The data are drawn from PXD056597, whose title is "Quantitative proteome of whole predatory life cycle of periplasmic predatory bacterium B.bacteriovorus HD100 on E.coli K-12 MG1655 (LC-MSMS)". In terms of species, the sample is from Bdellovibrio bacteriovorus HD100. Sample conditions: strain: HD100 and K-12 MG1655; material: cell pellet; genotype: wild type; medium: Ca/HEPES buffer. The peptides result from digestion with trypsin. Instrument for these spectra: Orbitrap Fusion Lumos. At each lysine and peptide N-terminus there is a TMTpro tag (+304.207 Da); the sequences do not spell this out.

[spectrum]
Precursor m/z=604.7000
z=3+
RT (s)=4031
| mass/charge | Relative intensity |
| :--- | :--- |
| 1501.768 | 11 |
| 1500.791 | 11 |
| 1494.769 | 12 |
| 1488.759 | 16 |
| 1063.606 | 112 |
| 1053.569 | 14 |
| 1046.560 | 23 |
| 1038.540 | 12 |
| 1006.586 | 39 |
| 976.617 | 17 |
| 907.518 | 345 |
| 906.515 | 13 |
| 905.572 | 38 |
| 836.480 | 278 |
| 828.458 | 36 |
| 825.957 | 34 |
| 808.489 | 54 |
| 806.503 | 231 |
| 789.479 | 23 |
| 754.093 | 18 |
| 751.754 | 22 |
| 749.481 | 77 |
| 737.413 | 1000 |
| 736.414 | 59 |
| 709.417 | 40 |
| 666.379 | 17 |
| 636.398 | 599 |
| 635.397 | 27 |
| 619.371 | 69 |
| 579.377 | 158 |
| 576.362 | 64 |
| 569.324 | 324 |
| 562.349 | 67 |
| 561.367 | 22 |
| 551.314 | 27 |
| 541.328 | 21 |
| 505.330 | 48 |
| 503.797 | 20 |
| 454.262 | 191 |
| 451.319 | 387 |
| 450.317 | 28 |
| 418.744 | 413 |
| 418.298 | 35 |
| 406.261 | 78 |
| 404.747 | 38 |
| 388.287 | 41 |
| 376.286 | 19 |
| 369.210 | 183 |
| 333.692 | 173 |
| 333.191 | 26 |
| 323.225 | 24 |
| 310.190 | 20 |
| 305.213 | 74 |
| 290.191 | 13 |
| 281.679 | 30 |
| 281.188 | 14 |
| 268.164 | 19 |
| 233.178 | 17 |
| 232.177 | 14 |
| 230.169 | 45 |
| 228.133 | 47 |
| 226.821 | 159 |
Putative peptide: TYPAVAVGIGQK 0.90 / TYPAVAVGLGQK 0.05
I/L variants: identical fragment masses.
Chemical formula: C71[13C]14H140N16[15N]4O22; Bond coverage: 11 of 11; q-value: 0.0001; Species: Bdellovibrio bacteriovorus; Observed mass: 1811.078 Da; Stretches of unproven order: none
Fragment ions, assuming the first:
228.133,internal AVG
268.164,internal PAV
281.679,y2-17^2
290.191,y2^2
305.213,intact tag
310.190,y3-17^2
406.261,b1
451.319,y1
541.328,a2
551.314,b2-18
561.367,y2-18
562.349,y2-17
569.324,b2
579.377,y2
619.371,y3-17
636.398,y3
666.379,b3
709.417,a4
737.413,b4
749.481,y4
789.479,y5-17
806.503,y5
808.489,a5
836.480,b5
905.572,y6
907.518,b6
976.617,y7
1006.586,b7
1063.606,b8